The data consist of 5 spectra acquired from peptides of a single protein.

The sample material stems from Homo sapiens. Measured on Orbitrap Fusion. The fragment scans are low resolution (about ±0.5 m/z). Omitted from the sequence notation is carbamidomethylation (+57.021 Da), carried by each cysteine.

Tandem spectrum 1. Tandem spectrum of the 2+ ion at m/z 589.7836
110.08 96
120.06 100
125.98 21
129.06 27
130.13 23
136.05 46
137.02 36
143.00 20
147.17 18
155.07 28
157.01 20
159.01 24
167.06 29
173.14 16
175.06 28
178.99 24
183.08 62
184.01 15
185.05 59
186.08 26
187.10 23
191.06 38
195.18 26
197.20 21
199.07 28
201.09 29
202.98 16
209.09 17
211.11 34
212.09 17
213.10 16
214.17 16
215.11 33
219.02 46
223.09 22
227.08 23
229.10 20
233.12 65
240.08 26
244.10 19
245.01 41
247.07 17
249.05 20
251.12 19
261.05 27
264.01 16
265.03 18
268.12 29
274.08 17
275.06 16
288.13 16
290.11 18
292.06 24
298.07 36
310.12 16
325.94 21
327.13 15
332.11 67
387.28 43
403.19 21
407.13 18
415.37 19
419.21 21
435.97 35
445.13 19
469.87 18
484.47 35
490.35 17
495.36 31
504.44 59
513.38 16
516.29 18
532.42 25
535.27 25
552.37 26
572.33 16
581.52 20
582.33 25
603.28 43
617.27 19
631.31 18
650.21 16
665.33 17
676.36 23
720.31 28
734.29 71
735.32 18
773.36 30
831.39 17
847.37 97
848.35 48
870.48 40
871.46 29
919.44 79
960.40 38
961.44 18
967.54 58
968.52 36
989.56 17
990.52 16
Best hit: M[+15.9949]ALLMAEMSR[+10.0083]
ID confidence: 99%
Also possible: none
Annotation: a1 (120.06), y1-H2O (167.06), y1 (185.05), a2 (191.06), b2-H2O (201.09), b2 (219.02), b3 (332.11), y3 (403.19), b4 (445.13), y9 2+ (516.29), y5 (603.28), y6 (734.29), y6 iso1 (735.32), y7 (847.37), y7 iso1 (848.35), y8 (960.40), y8 iso1 (961.44)

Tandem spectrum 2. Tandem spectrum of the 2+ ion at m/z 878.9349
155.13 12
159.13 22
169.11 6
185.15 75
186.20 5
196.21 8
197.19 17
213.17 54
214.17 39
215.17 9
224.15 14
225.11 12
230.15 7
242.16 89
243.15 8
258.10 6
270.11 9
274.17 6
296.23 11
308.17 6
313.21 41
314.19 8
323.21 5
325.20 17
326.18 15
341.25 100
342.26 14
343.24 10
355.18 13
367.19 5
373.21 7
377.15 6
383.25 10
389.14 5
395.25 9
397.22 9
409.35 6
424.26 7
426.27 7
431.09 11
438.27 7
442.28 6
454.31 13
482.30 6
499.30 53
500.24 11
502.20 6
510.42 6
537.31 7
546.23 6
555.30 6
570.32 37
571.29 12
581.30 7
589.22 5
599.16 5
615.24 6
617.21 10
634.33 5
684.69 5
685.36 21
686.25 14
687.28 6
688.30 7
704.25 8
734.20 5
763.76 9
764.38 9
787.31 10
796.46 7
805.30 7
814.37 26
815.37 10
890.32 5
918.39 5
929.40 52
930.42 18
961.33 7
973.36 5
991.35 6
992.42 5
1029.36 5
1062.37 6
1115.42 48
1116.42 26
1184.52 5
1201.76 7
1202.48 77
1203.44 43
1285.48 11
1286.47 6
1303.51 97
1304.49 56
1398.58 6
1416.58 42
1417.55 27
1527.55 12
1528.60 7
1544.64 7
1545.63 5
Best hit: VLQLTSWDEDAWASK[+8.0142]
ID confidence: 99%
Also possible: none
Annotation: y1 (155.13), Imm-W (159.13), a2 (185.15), b2 (213.17), y2-H2O (224.15), y2 (242.16), y3-NH3 (296.23), y3 or a3 (313.21), b3-H2O (323.21), b3 (341.25), a4 (426.27), b4 (454.31), y4-NH3 (482.30), y4 (499.30), y4 iso1 (500.24), b5-H2O (537.31), b5 (555.30), y5 (570.32), y5 iso1 (571.29), y6 (685.36), y7-H2O (796.46), y7 (814.37), y7 iso1 (815.37), y8 (929.40), y8 iso1 (930.42), y9 (1115.42), y9 iso1 (1116.42), y10-H2O (1184.52), y10 (1202.48), y10 iso1 (1203.44), y11-H2O (1285.48), y11 (1303.51), y11 iso1 (1304.49), y12-H2O (1398.58), y12 (1416.58), y12 iso1 (1417.55), y13 (1544.64), y13 iso1 (1545.63)

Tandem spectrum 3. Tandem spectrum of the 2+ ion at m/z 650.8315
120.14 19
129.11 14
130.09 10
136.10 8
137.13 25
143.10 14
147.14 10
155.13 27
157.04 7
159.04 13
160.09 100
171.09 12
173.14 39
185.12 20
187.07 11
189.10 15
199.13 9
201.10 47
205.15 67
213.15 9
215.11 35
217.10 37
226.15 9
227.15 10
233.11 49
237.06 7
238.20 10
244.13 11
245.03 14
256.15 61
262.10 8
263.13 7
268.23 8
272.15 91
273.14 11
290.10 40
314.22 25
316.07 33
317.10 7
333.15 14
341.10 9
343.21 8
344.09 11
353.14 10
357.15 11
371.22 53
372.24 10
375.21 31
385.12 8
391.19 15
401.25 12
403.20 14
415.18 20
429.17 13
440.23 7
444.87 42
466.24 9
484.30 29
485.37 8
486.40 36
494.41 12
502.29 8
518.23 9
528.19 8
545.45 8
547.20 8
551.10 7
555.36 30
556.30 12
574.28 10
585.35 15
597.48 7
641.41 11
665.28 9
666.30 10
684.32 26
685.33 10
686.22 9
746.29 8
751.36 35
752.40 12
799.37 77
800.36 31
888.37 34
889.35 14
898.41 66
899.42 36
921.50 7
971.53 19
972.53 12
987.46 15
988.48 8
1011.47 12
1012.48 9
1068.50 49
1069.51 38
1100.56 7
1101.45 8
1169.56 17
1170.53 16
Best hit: MTGLVDEAIDTK[+8.0142]
ID confidence: 99%
Also possible: none
Annotation: y1-H2O (137.13), y1 (155.13), a2 (205.15), b2-H2O (215.11), b2 (233.11), y2-H2O (238.20), y2 (256.15), a3 (262.10), b3-H2O (272.15), b3 (290.10), y3-H2O (353.14), y3 (371.22), y3 iso1 (372.24), a4 (375.21), b4-H2O (385.12), b4 (403.20), y4-H2O (466.24), y4 or b5-H2O (484.30), b5 (502.29), y5 (555.36), y5 iso1 (556.30), y11 2+ (585.35), y6-H2O (666.30), y6 (684.32), y6 iso1 (685.33), b7 (746.29), y7 (799.37), y7 iso1 (800.36), y8 (898.41), y8 iso1 (899.42), y9 (1011.47), y9 iso1 (1012.48), y10 (1068.50), y10 iso1 (1069.51), y11 (1169.56)

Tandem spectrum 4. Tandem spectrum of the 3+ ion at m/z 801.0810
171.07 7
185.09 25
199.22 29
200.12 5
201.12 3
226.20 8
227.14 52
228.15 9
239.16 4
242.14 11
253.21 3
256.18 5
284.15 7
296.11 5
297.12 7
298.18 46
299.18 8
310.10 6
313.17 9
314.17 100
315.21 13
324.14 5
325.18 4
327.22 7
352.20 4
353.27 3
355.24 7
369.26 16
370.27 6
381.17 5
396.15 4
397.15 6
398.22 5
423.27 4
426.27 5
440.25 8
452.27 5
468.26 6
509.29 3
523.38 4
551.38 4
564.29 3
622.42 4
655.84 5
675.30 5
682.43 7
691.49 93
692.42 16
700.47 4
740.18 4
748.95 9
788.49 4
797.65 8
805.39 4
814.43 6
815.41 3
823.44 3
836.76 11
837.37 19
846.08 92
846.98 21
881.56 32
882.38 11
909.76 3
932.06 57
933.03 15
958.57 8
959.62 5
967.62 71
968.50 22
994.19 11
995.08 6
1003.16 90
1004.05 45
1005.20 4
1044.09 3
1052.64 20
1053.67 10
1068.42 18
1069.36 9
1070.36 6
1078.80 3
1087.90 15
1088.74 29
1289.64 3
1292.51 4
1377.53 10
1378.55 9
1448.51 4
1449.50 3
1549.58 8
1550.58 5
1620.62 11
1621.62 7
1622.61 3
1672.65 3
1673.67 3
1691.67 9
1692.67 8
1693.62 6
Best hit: LLAVAATAPPDAPNR[+10.0083]EEVFDER[+10.0083]
ID confidence: 99%
Also possible: none
Annotation: y1 (185.09), a2 or b4 2+ (199.22), b2 (227.14), y2-H2O (296.11), y2-NH3 (297.12), b3 (298.18), y2 (314.17), a4 (369.26), b4 (397.15), a5 (440.25), b5 (468.26), b7-H2O (622.42), y10 2+ (655.84), y5 (675.30), y11 2+ (691.49), y12 2+ (748.95), y13 2+ (797.65), y14-NH3 2+ or y14-H2O 2+ (837.37), y14 2+ (846.08), y15 2+ (881.56), y16 2+ (932.06), y17 2+ (967.62), y18-H2O 2+ (994.19), y18 2+ (1003.16), y19 2+ (1052.64), y20 2+ (1087.90), y10-H2O (1292.51)

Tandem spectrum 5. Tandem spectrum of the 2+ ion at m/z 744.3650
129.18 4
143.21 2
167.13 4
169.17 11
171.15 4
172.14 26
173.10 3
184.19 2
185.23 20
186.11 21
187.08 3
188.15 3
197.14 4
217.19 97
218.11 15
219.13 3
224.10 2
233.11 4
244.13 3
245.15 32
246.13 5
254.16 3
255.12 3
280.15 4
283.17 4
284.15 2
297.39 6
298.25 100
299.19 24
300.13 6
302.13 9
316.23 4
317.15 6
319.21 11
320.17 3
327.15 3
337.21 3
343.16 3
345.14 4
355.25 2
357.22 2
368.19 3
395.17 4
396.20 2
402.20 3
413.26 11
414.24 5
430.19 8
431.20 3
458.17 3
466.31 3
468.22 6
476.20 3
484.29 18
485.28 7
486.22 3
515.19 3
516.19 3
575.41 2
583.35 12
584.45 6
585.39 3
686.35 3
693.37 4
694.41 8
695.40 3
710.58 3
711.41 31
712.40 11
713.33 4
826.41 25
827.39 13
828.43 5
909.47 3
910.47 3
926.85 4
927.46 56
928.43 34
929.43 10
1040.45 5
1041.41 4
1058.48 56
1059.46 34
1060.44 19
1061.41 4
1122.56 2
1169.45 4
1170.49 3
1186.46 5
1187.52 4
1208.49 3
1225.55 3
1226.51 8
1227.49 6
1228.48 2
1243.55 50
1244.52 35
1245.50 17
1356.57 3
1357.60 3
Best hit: MLGQMTDQVADLR[+10.0083]
ID confidence: 99%
Also possible: none
Annotation: y1-H2O (167.13), y1 (185.23), a2 (217.19), b2 (245.15), y2 (298.25), b3 (302.13), a4 (402.20), y3 (413.26), b4 (430.19), b4 iso1 (431.20), y4-H2O (466.31), y4 (484.29), y4 iso1 (485.28), y5 (583.35), y5 iso1 (584.45), y6-H2O (693.37), y6-NH3 (694.41), y6-NH3 iso1 (695.40), y6 (711.41), y6 iso1 (712.40), y7 (826.41), y7 iso1 (827.39), y8-H2O (909.47), y8 (927.46), y8 iso1 (928.43), y9-H2O (1040.45), y9 (1058.48), y9 iso1 (1059.46), y11-H2O (1225.55), y11 (1243.55), y11 iso1 (1244.52)

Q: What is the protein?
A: Vinculin (VCL, P18206).

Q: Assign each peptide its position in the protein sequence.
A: VLQLTSWDEDAWASK (247-261), MLGQMTDQVADLR (327-339), LLAVAATAPPDAPNREEVFDER (608-629), MTGLVDEAIDTK (709-720), MALLMAEMSR (994-1003).

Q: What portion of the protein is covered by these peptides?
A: The protein has 1134 residues and they cover 72 of them (6%).